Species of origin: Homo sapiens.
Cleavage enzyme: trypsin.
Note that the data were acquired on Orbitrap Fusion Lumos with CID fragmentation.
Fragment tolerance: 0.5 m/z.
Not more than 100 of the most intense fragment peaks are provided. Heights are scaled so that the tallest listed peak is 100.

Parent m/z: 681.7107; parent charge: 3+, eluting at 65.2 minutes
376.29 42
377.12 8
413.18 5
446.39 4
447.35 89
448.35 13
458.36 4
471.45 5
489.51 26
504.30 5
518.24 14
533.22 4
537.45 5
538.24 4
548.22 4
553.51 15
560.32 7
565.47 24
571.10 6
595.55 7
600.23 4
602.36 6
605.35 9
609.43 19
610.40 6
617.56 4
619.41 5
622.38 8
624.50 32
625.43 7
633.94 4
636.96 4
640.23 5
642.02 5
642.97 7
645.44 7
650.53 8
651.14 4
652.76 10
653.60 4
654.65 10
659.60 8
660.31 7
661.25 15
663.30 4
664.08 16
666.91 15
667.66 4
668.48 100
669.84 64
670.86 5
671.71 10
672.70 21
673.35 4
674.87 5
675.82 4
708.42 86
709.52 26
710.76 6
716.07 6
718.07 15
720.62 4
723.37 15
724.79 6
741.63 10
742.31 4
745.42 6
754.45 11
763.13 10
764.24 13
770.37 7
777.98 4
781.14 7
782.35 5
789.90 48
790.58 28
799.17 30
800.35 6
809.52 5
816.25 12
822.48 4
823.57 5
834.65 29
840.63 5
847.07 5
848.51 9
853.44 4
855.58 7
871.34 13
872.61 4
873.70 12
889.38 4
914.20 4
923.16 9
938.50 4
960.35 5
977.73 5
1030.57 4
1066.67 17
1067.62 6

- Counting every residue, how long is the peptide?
  It contains 18 residues.

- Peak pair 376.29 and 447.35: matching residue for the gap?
  The residue matching the gap of 71.06 is alanine (A), residue mass 71.04.

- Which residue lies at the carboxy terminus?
  Lysine (K)

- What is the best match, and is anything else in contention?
  VVVDPVVTEQPSTSSAAK[+229.1629]
Reliability: firm
Other contenders: nothing close

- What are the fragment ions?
  376.29 y1, 447.35 y2, 518.24 y3, 605.35 y4, 489.51 y8++, 553.51 y9++, 668.48 y11++, 718.07 y12++, 816.25 y14++, 873.70 y15++, 923.16 y16++, 413.18 b4, 609.43 b6, 708.42 b7, 809.52 b8, 938.50 b9, 1066.67 b10, 799.17 b16++, 834.65 b17++, 754.45 b15-H2O++, 789.90 b16-H2O++, 377.12 y1 13C, 448.35 y2 13C, 610.40 b6 13C, 709.52 b7 13C, 1067.62 b10 13C

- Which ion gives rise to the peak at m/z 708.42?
  The peak at m/z 708.42 is b7: the first 7 residues (VVVDPVV), charge 1+.